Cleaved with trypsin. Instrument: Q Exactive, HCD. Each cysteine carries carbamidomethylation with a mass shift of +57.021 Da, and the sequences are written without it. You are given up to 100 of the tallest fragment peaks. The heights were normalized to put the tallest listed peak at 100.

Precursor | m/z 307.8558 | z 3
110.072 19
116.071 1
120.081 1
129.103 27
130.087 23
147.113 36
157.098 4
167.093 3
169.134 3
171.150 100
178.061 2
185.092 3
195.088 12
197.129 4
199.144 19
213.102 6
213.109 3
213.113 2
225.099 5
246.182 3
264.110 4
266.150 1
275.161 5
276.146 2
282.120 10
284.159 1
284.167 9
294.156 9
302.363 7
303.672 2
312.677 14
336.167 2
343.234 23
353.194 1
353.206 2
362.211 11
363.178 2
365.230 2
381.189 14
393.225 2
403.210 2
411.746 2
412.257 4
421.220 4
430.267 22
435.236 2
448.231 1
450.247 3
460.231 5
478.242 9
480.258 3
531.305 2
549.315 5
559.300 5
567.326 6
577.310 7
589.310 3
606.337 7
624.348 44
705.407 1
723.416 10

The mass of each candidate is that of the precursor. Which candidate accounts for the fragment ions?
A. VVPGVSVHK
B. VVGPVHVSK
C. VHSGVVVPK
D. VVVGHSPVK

The answer is D. How many b and y ions does each candidate match? 6 for A, 5 for B, 5 for C and 12 for D.

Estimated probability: 0.99
Peak assignments: 110.072 -> immonium H, 129.103 -> y(1)-H2O, 130.087 -> y(1)-NH3, 147.113 -> y(1), 157.098 -> int. VG, 167.093 -> int. GH-CO, 169.134 -> int. PV-CO, 171.150 -> a(2), 185.092 -> int. SP, 195.088 -> int. GH, 197.129 -> int. PV, 199.144 -> b(2), 225.099 -> int. HS, 246.182 -> y(2), 264.110 -> int. GHS-H2O, 266.150 -> int. SPV-H2O, 275.161 -> y(5)-H2O(2+), 282.120 -> int. GHS, 284.159 -> int. SPV, 284.167 -> y(5)(2+), 294.156 -> int. VGH, 303.672 -> y(6)-H2O(2+), 312.677 -> y(6)(2+), 343.234 -> y(3), 353.206 -> y(7)-H2O(2+), 362.211 -> y(7)(2+), 381.189 -> int. VGHS, 393.225 -> int. VVGH, 411.746 -> y(8)(2+), 412.257 -> y(4)-H2O, 421.220 -> int. HSPV, 430.267 -> y(4), 549.315 -> y(5)-H2O, 567.326 -> y(5), 606.337 -> y(6)-H2O, 624.348 -> y(6), 705.407 -> y(7)-H2O, 723.416 -> y(7)